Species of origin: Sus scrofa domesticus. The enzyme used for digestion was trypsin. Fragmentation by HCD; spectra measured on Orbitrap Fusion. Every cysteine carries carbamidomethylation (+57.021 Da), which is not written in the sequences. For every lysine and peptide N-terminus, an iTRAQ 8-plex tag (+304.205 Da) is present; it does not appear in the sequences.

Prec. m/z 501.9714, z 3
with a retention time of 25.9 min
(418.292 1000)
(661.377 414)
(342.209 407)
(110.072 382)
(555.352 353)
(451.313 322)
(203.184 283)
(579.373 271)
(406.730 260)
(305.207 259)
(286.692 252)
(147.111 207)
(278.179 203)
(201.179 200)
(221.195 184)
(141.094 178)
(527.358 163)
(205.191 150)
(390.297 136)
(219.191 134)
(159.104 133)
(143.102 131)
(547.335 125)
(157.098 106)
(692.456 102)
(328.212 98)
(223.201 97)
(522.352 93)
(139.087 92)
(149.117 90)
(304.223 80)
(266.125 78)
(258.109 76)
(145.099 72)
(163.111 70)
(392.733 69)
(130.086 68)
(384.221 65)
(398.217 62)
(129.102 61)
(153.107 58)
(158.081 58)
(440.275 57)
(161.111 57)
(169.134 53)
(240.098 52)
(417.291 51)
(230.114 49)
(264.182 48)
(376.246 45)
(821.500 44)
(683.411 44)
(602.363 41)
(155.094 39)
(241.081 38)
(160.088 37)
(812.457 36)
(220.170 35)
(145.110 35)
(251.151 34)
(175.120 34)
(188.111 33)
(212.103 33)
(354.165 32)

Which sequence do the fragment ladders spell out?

Precursor at m/z 501.9714 and 3+, hence neutral mass 1502.892 Da.

y series, read from the C-terminus, starting from water plus a proton (19.018):
y1 451.313: +432.295 = K(+304.21)
y2 522.352: +71.039 = A
y3 579.373: +57.021 = G
y4 692.456: +113.083 = L/I
y5 821.500: +129.044 = E
From the final y ion to the full peptide (MH+): 682.40 = a gap, not read here

Starting from a proton (1.007), the b series reads from the N-terminus:
b1 418.292: +417.285 = L/I with the terminal +304.21
b2 555.352: +137.060 = H
b3 683.411: +128.059 = Q
b4 812.457: +129.046 = E

The match is the peptide LHQELGAK. Its calculated mass is 1502.903 Da. The steps do not tell L from I, so the letters chosen there are not shown by the ladders.

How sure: near certain
Fragment matches:
110.072	imm. H
230.114	int(QE-CO)
240.098	int(QE-H2O)
258.109	int(QE)
266.125	int(HQ)
278.179	b2²⁺
342.209	b3²⁺
390.297	a1
398.217	b4-NH3²⁺
406.730	b4²⁺
418.292	b1
451.313	y1
522.352	y2
527.358	a2
555.352	b2
579.373	y3
683.411	b3
692.456	y4
812.457	b4
821.500	y5